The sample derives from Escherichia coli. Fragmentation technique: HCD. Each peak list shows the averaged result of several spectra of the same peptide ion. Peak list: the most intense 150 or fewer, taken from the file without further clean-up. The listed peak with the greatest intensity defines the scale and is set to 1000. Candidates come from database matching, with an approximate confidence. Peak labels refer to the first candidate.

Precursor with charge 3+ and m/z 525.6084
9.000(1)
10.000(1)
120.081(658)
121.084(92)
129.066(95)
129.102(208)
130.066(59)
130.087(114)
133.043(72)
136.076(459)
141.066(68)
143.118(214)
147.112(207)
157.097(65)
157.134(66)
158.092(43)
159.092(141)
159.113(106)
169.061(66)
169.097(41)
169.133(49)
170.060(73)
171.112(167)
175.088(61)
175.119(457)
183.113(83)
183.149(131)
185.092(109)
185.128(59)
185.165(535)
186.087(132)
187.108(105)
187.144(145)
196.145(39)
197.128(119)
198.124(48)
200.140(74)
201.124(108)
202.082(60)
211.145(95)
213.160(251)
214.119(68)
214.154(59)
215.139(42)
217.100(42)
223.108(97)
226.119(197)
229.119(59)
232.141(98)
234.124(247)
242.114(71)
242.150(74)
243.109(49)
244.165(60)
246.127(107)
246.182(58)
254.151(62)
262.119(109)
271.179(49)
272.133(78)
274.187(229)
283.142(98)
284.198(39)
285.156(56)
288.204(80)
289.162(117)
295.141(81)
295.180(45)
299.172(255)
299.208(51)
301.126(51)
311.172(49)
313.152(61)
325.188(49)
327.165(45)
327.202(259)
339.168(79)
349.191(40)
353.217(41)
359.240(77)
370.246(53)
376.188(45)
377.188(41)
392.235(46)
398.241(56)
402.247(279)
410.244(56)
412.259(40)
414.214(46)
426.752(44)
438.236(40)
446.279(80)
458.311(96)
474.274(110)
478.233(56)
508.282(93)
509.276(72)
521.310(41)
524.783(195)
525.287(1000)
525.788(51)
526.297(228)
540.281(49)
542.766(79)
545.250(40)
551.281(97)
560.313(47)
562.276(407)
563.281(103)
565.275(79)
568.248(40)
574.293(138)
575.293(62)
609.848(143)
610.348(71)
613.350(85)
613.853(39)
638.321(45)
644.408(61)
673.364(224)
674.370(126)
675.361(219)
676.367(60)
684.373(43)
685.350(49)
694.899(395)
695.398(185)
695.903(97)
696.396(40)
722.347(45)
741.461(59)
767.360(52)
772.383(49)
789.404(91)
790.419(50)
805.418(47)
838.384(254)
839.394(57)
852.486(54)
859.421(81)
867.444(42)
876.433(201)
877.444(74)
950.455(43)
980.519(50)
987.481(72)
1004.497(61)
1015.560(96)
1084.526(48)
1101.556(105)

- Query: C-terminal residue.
  Arginine [R].

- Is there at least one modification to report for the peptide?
  Yes. Modification(s): carbamidomethylation on C10.

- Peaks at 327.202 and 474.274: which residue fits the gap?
  Measured gap 147.072 versus residue mass 147.068: a match to phenylalanine (F).

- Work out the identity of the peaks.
  175.119 (y1 +R), 289.162 (y2 +N), 402.247 (y3 +L), 562.276 (y4 +C[Carbamidomethyl]), 675.361 (y5 +L), 789.404 (y6 +N), 876.433 (y7 +S), 1004.497 (y8 +Q), 1101.556 (y9 +P), 551.281 (y9++), 213.160 (b2 +VL), 327.202 (b3 +N), 474.274 (b4 +F), 158.092 (y1-NH3), 272.133 (y2-NH3), 545.250 (y4-NH3), 772.383 (y6-NH3), 1084.526 (y9-NH3), 542.766 (y9-NH3++), 185.165 (a2), 299.208 (a3), 446.279 (a4), 295.141 (int. PQS-H2O), 313.152 (int. PQS), 540.281 (int. PQSNL), 120.081 (Imm-F), 133.043 (Imm-C(cam)), 121.084 (Imm-F 13C), 563.281 (y4 13C), 676.367 (y5 13C), 790.419 (y6 13C), 877.444 (y7 13C)

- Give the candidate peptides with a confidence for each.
  1. VLNFPQSNLC[Carbamidomethyl]LNR (prob. 99%)

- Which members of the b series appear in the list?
  b2, b3 and b4.

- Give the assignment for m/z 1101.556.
  m/z 1101.556 corresponds to y9, i.e. the last 9 residues (PQSNLCLNR), charge 1+.

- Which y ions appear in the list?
  y1, y2, y3, y4, y5, y6, y7, y8 and y9.